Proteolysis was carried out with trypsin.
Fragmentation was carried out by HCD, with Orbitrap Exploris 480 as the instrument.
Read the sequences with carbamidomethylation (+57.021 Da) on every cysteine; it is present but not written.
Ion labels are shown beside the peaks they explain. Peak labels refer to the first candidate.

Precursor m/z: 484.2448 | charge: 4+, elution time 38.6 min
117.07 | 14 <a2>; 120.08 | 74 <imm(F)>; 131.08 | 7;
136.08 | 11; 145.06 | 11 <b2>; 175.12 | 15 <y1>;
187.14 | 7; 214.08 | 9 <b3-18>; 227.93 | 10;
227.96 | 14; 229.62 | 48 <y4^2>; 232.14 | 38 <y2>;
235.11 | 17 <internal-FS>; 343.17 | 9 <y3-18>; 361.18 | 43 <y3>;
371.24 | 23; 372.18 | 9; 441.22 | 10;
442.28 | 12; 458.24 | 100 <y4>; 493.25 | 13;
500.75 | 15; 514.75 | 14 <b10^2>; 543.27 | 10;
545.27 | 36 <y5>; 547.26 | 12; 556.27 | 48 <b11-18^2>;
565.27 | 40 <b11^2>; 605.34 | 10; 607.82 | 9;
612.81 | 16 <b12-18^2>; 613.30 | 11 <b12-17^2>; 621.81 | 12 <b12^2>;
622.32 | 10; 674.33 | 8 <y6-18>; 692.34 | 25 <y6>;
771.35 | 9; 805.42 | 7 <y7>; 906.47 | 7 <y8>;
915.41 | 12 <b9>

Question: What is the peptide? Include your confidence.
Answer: GSSAGFDRHITIFSPEGR, probability 99%